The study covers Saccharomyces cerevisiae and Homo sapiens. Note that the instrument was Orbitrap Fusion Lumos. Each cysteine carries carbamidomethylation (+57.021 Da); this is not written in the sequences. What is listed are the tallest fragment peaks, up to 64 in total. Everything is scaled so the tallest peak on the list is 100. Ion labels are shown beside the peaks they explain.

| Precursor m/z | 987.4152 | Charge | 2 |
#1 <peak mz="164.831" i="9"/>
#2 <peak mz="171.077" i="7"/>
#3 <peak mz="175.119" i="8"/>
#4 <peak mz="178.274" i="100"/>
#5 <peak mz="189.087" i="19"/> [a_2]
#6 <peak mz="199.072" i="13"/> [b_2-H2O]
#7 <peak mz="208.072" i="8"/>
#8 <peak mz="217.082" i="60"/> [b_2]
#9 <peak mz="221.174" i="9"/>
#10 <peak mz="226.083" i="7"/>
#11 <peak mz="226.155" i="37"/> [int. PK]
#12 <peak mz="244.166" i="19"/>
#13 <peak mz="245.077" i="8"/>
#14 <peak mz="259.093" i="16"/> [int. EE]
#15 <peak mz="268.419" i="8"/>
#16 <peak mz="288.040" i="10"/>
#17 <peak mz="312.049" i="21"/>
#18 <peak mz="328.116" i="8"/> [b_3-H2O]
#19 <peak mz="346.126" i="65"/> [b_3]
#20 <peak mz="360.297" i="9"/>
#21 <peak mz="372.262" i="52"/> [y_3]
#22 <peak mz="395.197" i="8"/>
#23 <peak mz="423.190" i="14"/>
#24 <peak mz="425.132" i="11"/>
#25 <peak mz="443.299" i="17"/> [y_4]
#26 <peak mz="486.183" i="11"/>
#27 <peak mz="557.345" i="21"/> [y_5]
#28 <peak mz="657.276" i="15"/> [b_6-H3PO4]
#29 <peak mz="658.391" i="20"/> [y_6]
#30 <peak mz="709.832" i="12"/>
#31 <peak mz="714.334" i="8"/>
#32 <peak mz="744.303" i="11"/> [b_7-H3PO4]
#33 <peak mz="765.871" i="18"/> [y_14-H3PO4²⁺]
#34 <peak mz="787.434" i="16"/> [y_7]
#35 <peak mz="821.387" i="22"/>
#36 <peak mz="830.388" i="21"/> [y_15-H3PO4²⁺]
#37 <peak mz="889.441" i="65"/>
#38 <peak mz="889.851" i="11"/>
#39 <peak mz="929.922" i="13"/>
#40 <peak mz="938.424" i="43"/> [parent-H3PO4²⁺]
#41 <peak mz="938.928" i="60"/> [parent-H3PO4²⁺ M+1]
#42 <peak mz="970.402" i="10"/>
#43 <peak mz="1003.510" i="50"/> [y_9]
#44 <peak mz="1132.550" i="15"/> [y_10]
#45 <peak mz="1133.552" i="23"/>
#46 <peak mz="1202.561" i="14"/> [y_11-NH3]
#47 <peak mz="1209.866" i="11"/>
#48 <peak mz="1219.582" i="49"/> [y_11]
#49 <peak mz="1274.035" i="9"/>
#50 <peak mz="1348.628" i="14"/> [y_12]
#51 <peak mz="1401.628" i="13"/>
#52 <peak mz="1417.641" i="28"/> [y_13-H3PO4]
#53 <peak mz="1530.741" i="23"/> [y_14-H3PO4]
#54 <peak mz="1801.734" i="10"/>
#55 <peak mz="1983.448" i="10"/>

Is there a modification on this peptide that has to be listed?
Yes, it bears phosphorylation on S5.

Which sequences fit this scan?
SEEIS[Phospho]ESESEETNAPKK
How sure: 98%